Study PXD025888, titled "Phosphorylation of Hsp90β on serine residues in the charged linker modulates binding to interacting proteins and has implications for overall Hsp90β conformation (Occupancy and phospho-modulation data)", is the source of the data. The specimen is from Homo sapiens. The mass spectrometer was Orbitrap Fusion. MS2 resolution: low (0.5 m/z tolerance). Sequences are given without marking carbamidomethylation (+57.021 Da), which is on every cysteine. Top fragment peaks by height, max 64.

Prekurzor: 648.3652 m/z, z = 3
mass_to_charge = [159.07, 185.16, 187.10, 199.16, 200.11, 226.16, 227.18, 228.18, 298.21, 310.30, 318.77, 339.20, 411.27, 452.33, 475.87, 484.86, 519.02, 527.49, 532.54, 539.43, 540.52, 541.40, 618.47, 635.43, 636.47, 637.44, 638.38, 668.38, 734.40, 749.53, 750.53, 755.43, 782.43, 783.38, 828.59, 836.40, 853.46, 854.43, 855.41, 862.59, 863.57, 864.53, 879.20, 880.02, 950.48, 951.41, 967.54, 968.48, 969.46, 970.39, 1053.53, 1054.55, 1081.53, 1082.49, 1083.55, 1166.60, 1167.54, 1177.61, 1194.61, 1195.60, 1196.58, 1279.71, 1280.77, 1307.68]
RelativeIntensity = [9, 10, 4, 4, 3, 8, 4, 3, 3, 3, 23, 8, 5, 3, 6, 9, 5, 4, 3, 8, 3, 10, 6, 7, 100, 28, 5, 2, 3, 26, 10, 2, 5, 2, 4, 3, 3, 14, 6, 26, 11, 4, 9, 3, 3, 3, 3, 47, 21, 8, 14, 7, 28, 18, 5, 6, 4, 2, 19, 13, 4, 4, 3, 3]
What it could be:
1) DATSR(+10)PTDNILIPQLIR(+10) | confident
PTMs: a heavy SILAC label on R5 and a heavy SILAC label on R17
Formula: C71[13C]12H143N17[15N]8O27
Source protein: Translocation protein SEC63 homolog (SEC63, Q9UGP8)
Protein positions: 263-279
Taxon: Homo sapiens
Measured neutral mass: 1942.074 Da
Explained peaks:
- a2, 159.07
- y1, 185.16
- b2, 187.10
- y2, 298.21
- y5^2, 318.77
- y3, 411.27
- b9^2, 484.86
- y4, 539.43
- y4 iso1, 540.52
- b5 or b10^2, 541.40
- y5-H2O, 618.47
- y5, 636.47
- y5 iso1, 637.44
- b6, 638.38
- y6, 749.53
- y6 iso1, 750.53
- y14^2, 828.59
- b8-H2O, 836.40
- b8, 854.43
- b8 iso1, 855.41
- y7, 862.59
- y7 iso1, 863.57
- y15^2, 879.20
- b9-H2O, 950.48
- b9-NH3, 951.41
- b9, 968.48
- b9 iso1, 969.46
- a10, 1053.53
- b10, 1081.53
- b10 iso1, 1082.49
- b11-NH3, 1177.61
- b11, 1194.61
- b11 iso1, 1195.60
- b12, 1307.68